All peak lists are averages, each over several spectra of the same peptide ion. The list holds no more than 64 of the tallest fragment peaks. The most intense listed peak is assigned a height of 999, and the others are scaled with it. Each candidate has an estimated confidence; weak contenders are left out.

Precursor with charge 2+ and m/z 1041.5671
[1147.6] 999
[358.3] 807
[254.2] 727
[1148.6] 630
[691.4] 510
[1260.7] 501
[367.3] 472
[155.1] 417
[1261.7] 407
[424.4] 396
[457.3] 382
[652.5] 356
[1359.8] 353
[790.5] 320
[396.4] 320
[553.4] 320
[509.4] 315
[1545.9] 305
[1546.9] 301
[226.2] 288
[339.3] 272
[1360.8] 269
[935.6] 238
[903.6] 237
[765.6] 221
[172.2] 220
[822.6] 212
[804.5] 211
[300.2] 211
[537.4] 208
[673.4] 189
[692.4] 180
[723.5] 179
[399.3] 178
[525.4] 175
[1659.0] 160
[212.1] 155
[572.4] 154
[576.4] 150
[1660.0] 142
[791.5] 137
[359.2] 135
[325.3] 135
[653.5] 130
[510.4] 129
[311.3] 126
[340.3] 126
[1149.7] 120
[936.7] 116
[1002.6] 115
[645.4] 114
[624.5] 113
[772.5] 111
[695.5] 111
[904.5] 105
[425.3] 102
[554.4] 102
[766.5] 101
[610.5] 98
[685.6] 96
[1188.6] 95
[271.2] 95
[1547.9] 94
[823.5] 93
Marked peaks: 358.3 is y3+; 457.3 is y4+; 572.4 is y5+; 685.6 is y6+; 1147.6 is y10+; 1260.7 is y11+; 1359.8 is y12+; 1545.9 is y13+; 1659.0 is y14+; 325.3 is b4+; 424.4 is b5+; 537.4 is b6+; 723.5 is b7+; 822.6 is b8+; 804.5 is b8-H2O+; 396.4 is a5+; 509.4 is a6+; 695.5 is a7+; 935.6 is y8+ or b9+; 359.2 is y3+ 13C; 425.3 is b5+ 13C; 823.5 is b8+ 13C; 1148.6 is y10+ 13C; 1261.7 is y11+ 13C; 1360.8 is y12+ 13C; 1546.9 is y13+ 13C; 1660.0 is y14+ 13C
Leading candidate: GLPGVLWVLPDSYLDVPNK (confidence 0.99)
Modifications: none | Backbone bonds with an ion: 10 of 18 | Stretches of unproven order: G1-G4, P10-Y13, P17-K19

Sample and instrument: The specimen is from Zea mays. Frag. method: HCD. Fragment m/z values are accurate only to about 0.5.